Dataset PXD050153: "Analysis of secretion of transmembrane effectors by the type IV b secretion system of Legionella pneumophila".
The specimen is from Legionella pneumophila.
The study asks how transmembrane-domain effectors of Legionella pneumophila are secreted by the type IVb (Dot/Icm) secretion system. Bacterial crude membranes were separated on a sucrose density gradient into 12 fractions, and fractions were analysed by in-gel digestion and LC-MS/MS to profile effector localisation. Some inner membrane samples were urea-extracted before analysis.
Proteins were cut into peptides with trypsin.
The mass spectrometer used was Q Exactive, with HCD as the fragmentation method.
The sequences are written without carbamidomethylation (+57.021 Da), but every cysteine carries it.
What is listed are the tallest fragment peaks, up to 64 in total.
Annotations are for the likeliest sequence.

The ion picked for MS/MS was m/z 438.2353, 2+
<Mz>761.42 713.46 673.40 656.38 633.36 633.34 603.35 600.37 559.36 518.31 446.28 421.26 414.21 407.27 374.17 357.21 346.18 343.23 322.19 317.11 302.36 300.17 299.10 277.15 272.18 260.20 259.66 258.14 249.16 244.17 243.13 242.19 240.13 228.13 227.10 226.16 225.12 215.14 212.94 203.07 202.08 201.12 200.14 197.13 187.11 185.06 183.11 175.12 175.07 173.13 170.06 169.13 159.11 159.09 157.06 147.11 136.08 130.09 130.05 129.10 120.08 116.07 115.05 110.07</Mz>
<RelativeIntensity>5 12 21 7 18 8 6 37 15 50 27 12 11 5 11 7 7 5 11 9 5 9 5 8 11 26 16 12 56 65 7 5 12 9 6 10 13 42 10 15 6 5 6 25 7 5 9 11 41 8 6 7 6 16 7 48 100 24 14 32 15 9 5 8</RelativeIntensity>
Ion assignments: y1 at 147.11, y2 at 260.20, y3 at 446.28, y4 at 559.36, y5 at 673.40, b2 at 203.07, b3 at 317.11, y1-H2O at 129.10, y1-NH3 at 130.09, y2-H2O at 242.19, y5-NH3 at 656.38, b2-H2O at 185.06, b3-H2O at 299.10, a2 at 175.07, internal NIW at 414.21, imm W at 159.09
Candidate: DSNIWIK
Chance of being right: 99%
Next best: none
Mods: none | Molecular formula: C40H62N10O12 | Monoisotopic mass: 874.4549 Da | Backbone bonds with an ion: 5 of 6 | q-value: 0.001 | Measured neutral mass: 874.456 Da